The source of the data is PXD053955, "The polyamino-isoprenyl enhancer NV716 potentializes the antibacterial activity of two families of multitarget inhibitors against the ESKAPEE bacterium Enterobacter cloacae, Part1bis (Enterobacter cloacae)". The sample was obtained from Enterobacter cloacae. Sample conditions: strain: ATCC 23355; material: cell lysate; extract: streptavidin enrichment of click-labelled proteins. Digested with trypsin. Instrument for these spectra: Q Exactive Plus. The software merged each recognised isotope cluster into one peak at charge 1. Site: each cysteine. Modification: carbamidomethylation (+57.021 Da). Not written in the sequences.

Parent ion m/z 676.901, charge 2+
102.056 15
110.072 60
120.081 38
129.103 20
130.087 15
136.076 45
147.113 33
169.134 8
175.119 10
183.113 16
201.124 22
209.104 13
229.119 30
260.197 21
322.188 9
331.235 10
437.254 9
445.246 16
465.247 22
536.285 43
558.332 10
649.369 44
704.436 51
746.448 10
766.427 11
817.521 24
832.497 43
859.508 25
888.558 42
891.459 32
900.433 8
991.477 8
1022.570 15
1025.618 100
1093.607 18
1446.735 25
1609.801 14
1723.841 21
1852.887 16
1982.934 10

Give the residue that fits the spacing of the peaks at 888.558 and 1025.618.
Gap 137.060: histidine (H), residue mass 137.059.

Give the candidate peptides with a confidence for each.
  DLVHAIPLYAIK | high

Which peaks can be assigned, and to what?
110.072,Imm-H
129.103,y1-H2O
130.087,y1-NH3
136.076,Imm-Y
147.113,y1
201.124,a2
209.104,int(HA)
229.119,b2
260.197,y2
322.188,int(HAI)
331.235,y3
437.254,a4
445.246,int(PLYA)
465.247,b4
536.285,b5
558.332,int(PLYAI)
649.369,b6
704.436,y6
817.521,y7
859.508,b8
888.558,y8
1022.570,b9
1025.618,y9
1093.607,b10

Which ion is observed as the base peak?
m/z 1025.618 is y9: the last 9 residues (HAIPLYAIK), charge 1+.

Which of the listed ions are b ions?
b2, b4, b5, b6, b8, b9 and b10.